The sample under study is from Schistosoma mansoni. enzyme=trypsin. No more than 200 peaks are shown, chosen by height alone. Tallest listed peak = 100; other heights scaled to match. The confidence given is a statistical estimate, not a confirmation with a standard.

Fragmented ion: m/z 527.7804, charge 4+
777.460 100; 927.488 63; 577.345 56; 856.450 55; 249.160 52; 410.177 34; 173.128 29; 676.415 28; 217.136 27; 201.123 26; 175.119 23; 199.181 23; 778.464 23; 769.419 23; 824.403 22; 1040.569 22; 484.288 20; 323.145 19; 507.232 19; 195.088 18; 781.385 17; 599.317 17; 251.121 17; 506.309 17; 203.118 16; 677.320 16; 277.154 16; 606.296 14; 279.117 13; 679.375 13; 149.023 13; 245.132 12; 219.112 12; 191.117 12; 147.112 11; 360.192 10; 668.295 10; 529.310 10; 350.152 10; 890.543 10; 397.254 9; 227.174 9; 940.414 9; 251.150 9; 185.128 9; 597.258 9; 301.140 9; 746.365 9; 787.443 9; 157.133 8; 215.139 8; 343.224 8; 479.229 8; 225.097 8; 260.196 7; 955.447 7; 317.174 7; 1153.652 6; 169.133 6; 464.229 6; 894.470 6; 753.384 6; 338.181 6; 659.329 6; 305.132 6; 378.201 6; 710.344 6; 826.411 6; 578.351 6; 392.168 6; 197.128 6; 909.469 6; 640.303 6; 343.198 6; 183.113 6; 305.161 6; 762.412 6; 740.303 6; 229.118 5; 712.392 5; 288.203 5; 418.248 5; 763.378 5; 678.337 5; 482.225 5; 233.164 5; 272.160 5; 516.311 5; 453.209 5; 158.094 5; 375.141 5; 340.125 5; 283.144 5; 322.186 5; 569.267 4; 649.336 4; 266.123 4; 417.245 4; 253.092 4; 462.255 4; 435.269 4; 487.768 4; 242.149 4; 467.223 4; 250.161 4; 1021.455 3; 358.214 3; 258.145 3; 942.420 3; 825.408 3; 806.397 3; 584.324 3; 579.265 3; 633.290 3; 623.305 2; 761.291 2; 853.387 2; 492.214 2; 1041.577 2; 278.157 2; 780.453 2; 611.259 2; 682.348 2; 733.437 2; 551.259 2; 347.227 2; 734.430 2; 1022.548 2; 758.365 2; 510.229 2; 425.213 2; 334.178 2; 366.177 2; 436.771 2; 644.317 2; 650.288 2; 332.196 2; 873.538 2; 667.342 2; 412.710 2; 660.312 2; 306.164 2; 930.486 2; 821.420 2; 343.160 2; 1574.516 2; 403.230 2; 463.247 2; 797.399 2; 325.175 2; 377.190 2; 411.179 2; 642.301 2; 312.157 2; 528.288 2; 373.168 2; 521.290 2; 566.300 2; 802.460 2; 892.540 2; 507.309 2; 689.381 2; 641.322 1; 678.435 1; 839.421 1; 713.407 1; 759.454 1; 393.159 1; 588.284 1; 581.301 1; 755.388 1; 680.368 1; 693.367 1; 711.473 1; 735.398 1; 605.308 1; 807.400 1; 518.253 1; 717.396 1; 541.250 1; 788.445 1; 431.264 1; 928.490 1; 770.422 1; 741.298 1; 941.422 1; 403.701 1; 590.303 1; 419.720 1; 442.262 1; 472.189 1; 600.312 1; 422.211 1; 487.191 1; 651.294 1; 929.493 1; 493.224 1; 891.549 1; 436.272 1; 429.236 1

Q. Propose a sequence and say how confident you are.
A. {"GHQSPVAFMIIASGLDSHLK": 0.99}

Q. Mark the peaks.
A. 147.112: y1 | 195.088: b2 | 258.145: int(SGL) | 260.196: y2 | 272.160: int(IAS) | 305.132: b3-H2O | 323.145: b3 | 338.181: int(SHL) | 340.125: int(DSH) | 350.152: int(AFM) | 358.214: int(MII) | 373.168: int(SGLD) | 392.168: b4-H2O | 397.254: y3 | 403.701: b8-H2O^2 | 410.177: b4 | 411.179: b4 13C | 412.710: b8^2 | 419.720: y8-H2O^2 | 453.209: int(LDSH) | 484.288: y4 | 507.232: b5 | 581.301: y5-H2O | 588.284: b6-H2O | 599.317: y5 | 606.296: b6 | 659.329: b7-H2O | 660.312: b7-NH3 | 712.392: y6 | 755.388: b15^2 | 769.419: y7 | 770.422: y7 13C | 806.397: b8-H2O | 807.400: b8-H2O 13C | 824.403: b8 | 825.408: b8 13C | 839.421: y8-NH3 | 856.450: y8 | 909.469: y9-H2O | 927.488: y9 | 928.490: y9 13C | 929.493: y9 13C2 | 955.447: b9 | 1040.569: y10 | 1041.577: y10 13C | 1153.652: y11
Probable second peptide in the scan: YLTVAAIFR (2+), giving 175.119: y1 | 277.154: b2 | 322.186: y2 | 378.201: b3 | 435.269: y3 | 506.309: y4 | 577.345: y5 | 676.415: y6 | 777.460: y7 | 890.543: y8